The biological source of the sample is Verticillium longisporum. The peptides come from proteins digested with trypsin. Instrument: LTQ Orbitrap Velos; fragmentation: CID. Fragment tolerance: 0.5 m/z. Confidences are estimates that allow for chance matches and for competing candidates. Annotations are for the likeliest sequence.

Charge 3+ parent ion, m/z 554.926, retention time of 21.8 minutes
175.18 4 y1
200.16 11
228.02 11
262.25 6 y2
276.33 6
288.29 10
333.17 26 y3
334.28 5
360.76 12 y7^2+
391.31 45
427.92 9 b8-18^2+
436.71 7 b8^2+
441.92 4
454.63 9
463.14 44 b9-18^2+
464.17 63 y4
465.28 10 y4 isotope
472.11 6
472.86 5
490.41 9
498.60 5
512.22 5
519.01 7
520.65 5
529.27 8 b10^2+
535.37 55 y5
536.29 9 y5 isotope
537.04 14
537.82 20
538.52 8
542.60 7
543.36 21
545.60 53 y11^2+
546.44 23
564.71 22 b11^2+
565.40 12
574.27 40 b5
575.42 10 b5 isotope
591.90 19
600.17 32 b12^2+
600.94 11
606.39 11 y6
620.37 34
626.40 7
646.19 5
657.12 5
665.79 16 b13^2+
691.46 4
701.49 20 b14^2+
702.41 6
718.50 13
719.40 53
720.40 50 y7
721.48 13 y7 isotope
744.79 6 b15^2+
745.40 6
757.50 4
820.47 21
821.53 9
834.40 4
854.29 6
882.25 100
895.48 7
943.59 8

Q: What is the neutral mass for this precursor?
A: Result 1661.756 Da; calc: (m/z − 1.00728) × 3.

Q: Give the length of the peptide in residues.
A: 16 residues in total.

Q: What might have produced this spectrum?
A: APQNYPNSANAAMASR, probability 0.99